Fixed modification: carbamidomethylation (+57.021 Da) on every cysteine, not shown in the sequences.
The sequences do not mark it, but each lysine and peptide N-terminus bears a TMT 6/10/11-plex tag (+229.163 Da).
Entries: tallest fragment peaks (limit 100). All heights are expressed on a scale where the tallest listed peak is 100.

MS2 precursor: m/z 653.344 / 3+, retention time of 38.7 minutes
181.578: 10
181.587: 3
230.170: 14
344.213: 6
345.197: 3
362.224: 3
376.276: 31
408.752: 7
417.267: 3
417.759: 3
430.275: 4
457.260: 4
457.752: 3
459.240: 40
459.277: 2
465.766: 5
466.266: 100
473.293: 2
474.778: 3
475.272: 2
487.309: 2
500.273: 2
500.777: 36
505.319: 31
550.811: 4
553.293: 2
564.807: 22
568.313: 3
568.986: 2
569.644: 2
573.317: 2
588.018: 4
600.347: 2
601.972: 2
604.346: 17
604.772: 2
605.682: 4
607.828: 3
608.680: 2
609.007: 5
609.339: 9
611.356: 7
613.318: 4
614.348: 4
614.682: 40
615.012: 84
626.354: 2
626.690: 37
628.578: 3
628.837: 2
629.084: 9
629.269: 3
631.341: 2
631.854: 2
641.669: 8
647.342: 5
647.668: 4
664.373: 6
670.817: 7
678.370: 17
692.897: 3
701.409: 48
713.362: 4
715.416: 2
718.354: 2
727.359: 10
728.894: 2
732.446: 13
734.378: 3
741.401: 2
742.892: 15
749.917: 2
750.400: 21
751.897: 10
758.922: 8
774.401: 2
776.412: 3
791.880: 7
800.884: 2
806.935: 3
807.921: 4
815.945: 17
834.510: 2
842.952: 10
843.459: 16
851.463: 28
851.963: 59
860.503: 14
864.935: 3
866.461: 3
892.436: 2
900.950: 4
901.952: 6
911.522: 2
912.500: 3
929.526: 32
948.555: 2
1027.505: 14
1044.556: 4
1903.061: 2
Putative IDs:
* NDKDS[+79.9663]QNIEK	near certain, 99%
Modifications: phosphorylation on S5
Elemental formula: C71[13C]12H140N18[15N]3O30P
Calculated mass: 1957.0126 Da
Share of listed intensity explained: 50%
Bonds covered: 9 of 9
Observed mass: 1957.010 Da
Order taken from the database: none
Fragment annotation: 466.27: b4^2, 701.41: y8-H3PO4^2, 459.24: b2, 500.78: b5-H3PO4^2, 929.53: y6-H3PO4, 376.28: y1, 505.32: y2, 564.81: b6-H3PO4^2, 750.40: y8^2, 678.37: b8-H3PO4^2, 742.89: b9-H3PO4^2, 230.17: whole tag, 1027.51: y6, 860.50: y5, 732.45: y4, 727.36: b8^2, 758.92: y9-H3PO4^2, 670.82: b7^2, 408.75: b3^2, 791.88: b9^2, 344.21: b1, 647.34: prec-H2O^3, 457.26: b4-H2O^2, 1044.56: y7-H3PO4, 647.67: prec-NH3^3, 457.75: b4-NH3^2, 487.31: y2-H2O, 473.29: internal-DK, 718.35: b8-H2O^2, 715.42: y4-NH3

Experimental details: The origin of the sample is Plasmodium falciparum 3D7. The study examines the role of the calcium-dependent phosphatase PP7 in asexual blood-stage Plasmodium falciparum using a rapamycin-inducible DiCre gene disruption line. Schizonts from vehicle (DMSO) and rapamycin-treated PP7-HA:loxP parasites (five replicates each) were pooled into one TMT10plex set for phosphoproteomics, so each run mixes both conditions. Experimental condition: strain: 3D7 DiCre PP7-HA:loxP; material: schizonts (saponin-lysed parasite pellet); medium: RPMI 1640 with Albumax II in human erythrocytes; extract: SMOAC phosphopeptide enrichment, basic reversed-phase fractionation; tmt channels: vehicle (DMSO) vs rapamycin-induced PP7 disruption, 5 each; fraction: fraction 4. Proteolytic enzyme: trypsin. Setup: Orbitrap Eclipse, CID.